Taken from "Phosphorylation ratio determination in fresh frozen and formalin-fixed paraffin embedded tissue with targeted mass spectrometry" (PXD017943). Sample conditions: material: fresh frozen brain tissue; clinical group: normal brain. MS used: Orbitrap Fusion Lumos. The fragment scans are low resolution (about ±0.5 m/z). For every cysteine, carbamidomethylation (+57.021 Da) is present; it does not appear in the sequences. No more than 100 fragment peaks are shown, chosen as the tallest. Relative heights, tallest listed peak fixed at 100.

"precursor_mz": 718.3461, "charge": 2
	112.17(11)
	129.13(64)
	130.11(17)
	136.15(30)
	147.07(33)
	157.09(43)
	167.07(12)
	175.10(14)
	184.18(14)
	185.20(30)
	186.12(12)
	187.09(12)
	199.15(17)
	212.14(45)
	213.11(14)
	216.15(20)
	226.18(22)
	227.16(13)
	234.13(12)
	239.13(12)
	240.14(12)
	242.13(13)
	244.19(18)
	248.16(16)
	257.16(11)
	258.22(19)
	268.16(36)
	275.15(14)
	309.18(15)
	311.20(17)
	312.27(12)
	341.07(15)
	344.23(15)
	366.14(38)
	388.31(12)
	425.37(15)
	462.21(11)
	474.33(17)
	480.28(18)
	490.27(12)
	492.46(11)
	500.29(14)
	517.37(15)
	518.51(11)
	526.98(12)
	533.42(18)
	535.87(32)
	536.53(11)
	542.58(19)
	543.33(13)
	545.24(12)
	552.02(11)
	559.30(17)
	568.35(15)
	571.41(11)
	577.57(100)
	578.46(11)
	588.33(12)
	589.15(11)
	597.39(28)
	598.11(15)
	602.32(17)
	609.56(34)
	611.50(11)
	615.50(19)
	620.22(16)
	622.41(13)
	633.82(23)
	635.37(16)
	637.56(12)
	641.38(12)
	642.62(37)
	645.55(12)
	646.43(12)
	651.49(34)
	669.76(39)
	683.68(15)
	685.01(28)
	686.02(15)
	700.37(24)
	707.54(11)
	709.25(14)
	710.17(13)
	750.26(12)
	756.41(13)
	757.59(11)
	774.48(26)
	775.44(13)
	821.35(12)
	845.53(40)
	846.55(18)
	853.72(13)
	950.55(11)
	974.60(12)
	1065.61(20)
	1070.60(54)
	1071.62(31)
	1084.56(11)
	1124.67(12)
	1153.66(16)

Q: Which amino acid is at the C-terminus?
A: Lysine (K)

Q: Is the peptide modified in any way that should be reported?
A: Yes, the peptide is modified: phosphorylation on T3.

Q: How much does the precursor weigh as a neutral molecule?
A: The calculation (m/z − 1.00728) × 2 returns 1434.678 Da.

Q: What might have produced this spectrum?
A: AIT[+79.9663]PQAQEELQK
How sure: 99%

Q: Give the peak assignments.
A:
| m/z | ion |
|---|---|
| 129.13 | y1-H2O |
| 147.07 | y1 |
| 157.09 | a2 |
| 167.07 | b2-H2O |
| 185.20 | b2 |
| 257.16 | y2-H2O |
| 258.22 | y2-NH3 |
| 268.16 | b3-H3PO4 |
| 275.15 | y2 |
| 366.14 | b3 |
| 388.31 | y3 |
| 500.29 | y4-NH3 |
| 517.37 | y4 |
| 535.87 | y9^2 |
| 577.57 | y10-H3PO4^2 |
| 646.43 | y5 |
| 669.76 | prec-H3PO4^2 |
| 756.41 | y6-H2O |
| 774.48 | y6 |
| 775.44 | y6 isotope |
| 845.53 | y7 |
| 846.55 | y7 isotope |
| 950.55 | b9-H3PO4 |
| 1070.60 | y9 |
| 1071.62 | y9 isotope |
| 1153.66 | y10-H3PO4 |

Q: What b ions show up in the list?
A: b2 and b3.

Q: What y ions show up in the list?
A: y1, y2, y3, y4, y5, y6, y7 and y9.